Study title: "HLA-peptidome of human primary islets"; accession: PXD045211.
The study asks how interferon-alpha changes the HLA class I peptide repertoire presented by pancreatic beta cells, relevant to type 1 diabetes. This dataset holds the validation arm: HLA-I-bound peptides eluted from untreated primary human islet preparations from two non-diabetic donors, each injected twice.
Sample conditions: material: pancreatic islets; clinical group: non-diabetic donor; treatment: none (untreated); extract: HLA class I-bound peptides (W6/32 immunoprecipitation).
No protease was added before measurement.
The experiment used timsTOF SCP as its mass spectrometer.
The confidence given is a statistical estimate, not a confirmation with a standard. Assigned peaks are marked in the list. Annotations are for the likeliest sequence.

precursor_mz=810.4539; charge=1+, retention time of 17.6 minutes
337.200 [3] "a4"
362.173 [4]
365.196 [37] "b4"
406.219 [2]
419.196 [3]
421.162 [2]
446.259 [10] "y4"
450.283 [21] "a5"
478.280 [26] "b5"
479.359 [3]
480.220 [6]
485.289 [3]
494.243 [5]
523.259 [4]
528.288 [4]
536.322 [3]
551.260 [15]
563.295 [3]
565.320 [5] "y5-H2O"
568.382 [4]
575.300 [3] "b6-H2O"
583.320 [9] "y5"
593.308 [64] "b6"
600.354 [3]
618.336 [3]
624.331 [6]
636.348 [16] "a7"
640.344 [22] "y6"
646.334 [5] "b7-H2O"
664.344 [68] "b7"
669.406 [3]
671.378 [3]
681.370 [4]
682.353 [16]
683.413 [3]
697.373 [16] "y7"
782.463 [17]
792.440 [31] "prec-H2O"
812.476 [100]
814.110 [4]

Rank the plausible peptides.
LGGHLDAK (very high)